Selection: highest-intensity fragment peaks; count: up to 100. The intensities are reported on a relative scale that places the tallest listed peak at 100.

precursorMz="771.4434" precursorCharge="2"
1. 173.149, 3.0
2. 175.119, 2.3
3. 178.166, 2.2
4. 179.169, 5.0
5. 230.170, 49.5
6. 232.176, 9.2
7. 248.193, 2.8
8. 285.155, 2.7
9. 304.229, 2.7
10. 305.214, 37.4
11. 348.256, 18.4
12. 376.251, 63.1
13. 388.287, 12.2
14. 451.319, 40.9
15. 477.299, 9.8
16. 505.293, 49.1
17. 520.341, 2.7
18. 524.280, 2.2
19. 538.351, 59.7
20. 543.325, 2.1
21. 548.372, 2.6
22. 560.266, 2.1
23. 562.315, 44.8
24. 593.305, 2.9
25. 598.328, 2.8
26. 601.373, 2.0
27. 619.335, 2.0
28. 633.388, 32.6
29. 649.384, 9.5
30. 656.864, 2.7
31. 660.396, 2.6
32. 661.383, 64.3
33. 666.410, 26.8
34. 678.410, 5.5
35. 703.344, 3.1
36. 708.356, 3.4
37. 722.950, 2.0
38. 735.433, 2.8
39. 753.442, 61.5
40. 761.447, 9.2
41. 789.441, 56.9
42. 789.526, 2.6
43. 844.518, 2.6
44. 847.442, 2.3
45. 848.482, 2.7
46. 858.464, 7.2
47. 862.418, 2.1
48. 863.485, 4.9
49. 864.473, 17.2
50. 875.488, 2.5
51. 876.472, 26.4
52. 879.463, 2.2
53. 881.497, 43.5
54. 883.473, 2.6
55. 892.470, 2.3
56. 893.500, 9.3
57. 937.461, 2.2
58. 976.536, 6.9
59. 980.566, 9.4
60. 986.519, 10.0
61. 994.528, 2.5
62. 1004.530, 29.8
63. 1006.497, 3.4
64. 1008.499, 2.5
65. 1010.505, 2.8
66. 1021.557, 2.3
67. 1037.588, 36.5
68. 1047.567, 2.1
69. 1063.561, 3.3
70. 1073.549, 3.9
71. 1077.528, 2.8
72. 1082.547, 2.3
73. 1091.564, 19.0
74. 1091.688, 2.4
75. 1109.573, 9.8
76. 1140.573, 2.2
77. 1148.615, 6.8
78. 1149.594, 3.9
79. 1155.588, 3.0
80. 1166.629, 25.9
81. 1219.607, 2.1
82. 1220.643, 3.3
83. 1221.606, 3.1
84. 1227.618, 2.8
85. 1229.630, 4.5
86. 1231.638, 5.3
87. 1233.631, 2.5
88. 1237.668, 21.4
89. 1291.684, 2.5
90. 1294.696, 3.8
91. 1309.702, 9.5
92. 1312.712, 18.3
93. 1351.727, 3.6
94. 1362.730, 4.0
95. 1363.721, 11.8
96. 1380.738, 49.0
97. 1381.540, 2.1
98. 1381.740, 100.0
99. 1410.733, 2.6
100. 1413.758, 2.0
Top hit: [TMTpro]-AEGVQSQSK[TMTpro]
ID confidence: 99%
Next best: none
Modifications: a TMTpro tag on the N-terminus and a TMTpro tag on K9
Monoisotopic mass: 1540.8706 Da
Matched intensity: 65%
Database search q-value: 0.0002
Observed mass: 1540.872 Da
Residues the ladder does not order: none
Fragment ions:
285.155,internal-GVQ
305.214,intact tag
348.256,a1
376.251,b1
451.319,y1
477.299,a2
505.293,b2
520.341,y2-H2O
538.351,y2
562.315,b3
633.388,a4
649.384,y3-NH3
661.383,b4
666.410,y3
735.433,y4-H2O
753.442,y4
761.447,a5
789.441,b5
848.482,a6
858.464,b6-H2O
863.485,y5-H2O
864.473,y5-NH3
876.472,b6
881.497,y5
976.536,a7
980.566,y6
986.519,b7-H2O
1004.530,b7
1037.588,y7
1063.561,a8
1073.549,b8-H2O
1091.564,b8
1148.615,y8-H2O
1149.594,y8-NH3
1166.629,y8

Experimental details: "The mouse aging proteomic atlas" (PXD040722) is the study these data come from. organism=Mus musculus. Sample details: strain: C57BL/6J; genotype: wild type; mixed in run: ages 6, 15, 24 and 30 months. For digestion, trypsin was used. Spectrometer: Orbitrap Fusion Lumos.